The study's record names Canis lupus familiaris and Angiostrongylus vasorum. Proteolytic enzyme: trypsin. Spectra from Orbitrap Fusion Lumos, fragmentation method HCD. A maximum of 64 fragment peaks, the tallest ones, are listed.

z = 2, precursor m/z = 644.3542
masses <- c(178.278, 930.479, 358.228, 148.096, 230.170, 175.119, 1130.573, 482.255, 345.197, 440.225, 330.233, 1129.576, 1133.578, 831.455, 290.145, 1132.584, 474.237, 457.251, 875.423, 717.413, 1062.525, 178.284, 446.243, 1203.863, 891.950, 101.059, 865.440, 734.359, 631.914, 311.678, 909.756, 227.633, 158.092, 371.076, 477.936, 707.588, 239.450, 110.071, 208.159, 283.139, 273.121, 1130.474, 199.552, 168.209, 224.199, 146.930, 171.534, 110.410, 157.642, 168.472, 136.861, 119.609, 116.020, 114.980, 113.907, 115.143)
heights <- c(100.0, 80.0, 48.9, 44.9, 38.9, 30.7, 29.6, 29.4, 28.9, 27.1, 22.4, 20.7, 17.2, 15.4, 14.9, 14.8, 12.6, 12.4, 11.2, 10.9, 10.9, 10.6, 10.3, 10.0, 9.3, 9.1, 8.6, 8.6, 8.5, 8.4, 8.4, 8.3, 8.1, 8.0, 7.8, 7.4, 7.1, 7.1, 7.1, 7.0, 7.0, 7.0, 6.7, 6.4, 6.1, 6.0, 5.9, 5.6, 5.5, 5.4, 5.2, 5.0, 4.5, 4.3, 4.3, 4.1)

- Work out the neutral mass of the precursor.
  1286.694 Da, calculated as (m/z − 1.00728) × 2.

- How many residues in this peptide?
  Number of residues: 9.

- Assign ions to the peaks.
  - 930.48: y8
- 358.23: b1
- 230.17: tag ion
- 175.12: y1
- 440.23: y4-17
- 330.23: a1
- 831.46: b5
- 474.24: int. PVYN
- 457.25: y4
- 717.41: b4
- 734.36: y6
- 158.09: y1-17
- 283.14: int. PGQ

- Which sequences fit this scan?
  (+229.16)-QPVYNPGQR, 98%

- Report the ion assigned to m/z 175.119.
  Ion y1 is the peak at m/z 175.119: the last residue (R), charge 1+.

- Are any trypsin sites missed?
  Missed cleavages: none.

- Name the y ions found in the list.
  y1, y4, y6 and y8.

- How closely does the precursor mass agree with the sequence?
  With a calculated m/z of 644.3540, the error comes to +0.3 ppm.